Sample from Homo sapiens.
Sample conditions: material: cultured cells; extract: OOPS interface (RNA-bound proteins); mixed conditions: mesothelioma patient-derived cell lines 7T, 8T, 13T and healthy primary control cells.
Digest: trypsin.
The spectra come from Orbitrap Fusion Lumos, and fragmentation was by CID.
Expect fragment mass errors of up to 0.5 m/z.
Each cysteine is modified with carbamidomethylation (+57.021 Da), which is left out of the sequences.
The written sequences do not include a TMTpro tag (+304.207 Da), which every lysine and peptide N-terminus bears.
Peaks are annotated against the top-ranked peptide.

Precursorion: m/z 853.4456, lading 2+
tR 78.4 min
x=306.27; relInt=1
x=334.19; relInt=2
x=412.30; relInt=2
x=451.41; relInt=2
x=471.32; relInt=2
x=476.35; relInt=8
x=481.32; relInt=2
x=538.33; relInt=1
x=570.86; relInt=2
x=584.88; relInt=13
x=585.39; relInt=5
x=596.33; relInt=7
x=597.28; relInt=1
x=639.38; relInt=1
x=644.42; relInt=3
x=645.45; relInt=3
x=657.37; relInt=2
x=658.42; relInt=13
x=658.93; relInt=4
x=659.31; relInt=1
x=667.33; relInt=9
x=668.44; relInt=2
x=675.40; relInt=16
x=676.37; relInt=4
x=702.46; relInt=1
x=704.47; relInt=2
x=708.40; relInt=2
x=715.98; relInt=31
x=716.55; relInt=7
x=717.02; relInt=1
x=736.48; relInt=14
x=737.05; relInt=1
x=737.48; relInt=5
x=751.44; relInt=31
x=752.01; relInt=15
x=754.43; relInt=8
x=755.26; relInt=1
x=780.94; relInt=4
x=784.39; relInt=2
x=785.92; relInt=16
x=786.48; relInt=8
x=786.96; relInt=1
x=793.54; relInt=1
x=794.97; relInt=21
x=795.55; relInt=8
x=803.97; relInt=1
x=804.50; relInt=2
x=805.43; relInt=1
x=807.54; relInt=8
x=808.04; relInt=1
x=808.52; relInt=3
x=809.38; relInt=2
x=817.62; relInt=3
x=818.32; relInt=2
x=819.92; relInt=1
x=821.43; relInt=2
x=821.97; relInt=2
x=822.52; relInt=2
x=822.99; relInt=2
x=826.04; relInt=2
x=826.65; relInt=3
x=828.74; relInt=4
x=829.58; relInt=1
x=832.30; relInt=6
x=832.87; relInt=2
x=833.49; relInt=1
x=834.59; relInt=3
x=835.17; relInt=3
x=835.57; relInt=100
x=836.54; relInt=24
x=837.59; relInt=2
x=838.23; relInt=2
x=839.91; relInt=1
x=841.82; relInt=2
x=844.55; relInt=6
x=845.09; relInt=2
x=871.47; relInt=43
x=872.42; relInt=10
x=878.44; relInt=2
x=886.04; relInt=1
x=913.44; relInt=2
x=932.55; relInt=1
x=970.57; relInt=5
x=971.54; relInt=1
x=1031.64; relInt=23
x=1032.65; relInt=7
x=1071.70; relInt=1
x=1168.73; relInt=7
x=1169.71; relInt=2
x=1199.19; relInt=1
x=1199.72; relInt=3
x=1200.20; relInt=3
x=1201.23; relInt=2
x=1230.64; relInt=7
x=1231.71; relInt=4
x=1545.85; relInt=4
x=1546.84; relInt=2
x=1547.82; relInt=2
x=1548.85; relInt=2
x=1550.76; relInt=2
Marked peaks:
y(6)	675.40
y(8)	871.47
y(9)	970.57
y(11)	1230.64
b(2)	476.35
b(4)	736.48
b(5)	835.57
b(7)	1031.64
b(8)	1168.73
b(8) 2+	584.88
b(9) 2+	658.42
b(10) 2+	715.98
b(11) 2+	751.44
b(12) 2+	794.97
y(6)-H2O	657.37
b(5)-H2O	817.62
b(12)-H2O 2+	785.92
a(4)	708.40
a(5)	807.54
parent-H2O 2+	844.55
y(6) iso1	676.37
b(5) iso1	836.54
y(8) iso1	872.42
y(9) iso1	971.54
b(7) iso1	1032.65
b(8) iso1	1169.71
y(11) iso1	1231.71
Hits:
* GNPYVPVHFDASV (0.99)
Formula: C73[13C]7H117N17[15N]2O22
Matched intensity: 68%
Backbone bonds with an ion: 9 of 12
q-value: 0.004
Protein: Ribonuclease pancreatic (RNASE1, P61823)
Protein positions: 138-150
Taxon: Bos taurus
Cleavage: one end was not made by the enzyme
Residues whose order the peaks leave open: G1-N2, P3-Y4, P6-V7